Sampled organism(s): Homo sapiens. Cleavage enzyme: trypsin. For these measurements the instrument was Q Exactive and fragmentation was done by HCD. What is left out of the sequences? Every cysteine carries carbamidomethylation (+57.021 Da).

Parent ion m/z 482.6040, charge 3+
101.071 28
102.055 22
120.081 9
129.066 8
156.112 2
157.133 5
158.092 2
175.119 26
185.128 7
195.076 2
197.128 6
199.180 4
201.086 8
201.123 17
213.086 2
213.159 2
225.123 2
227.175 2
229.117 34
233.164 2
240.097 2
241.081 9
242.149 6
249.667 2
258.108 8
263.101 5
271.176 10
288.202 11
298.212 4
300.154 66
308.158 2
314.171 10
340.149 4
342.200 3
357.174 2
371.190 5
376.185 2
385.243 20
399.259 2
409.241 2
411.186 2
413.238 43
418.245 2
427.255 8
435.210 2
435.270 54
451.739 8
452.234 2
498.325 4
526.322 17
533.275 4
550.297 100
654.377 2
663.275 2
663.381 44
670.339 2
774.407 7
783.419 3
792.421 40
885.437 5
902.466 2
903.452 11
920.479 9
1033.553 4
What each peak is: {"175.119": "y1 +R", "288.202": "y2 +L", "435.270": "y3 +F", "550.297": "y4 +D", "663.381": "y5 +I", "792.421": "y6 +E", "920.479": "y7 +Q", "229.117": "b2 +VE", "300.154": "b3 +A", "413.238": "b4 +L", "526.322": "b5 +I", "654.377": "b6 +Q", "783.419": "b7 +E", "158.092": "y1-NH3", "271.176": "y2-NH3", "418.245": "y3-NH3", "533.275": "y4-NH3", "774.407": "y6-H2O", "902.466": "y7-H2O", "903.452": "y7-NH3", "451.739": "y7-H2O++", "452.234": "y7-NH3++", "201.123": "a2", "385.243": "a4", "498.325": "a5", "157.133": "internal-AL-CO", "185.128": "internal-AL", "199.180": "internal-LI-CO", "201.086": "internal-EA", "227.175": "internal-LI", "240.097": "internal-QE-H2O", "242.149": "internal-IQ", "258.108": "internal-QE", "263.101": "internal-DF", "298.212": "internal-ALI", "314.171": "internal-EAL", "371.190": "internal-IQE", "376.185": "internal-IDF", "427.255": "internal-EALI", "101.071": "imm. Q", "102.055": "imm. E", "120.081": "imm. F"}
First choice: VEALIQEIDFLR (prob. 99%)
Explained intensity: 91%; Bonds covered: 10 of 11; Neutral mass: 1444.790 Da; Peptide ends: one end was not made by the enzyme; Residues whose order the peaks leave open: V1-E2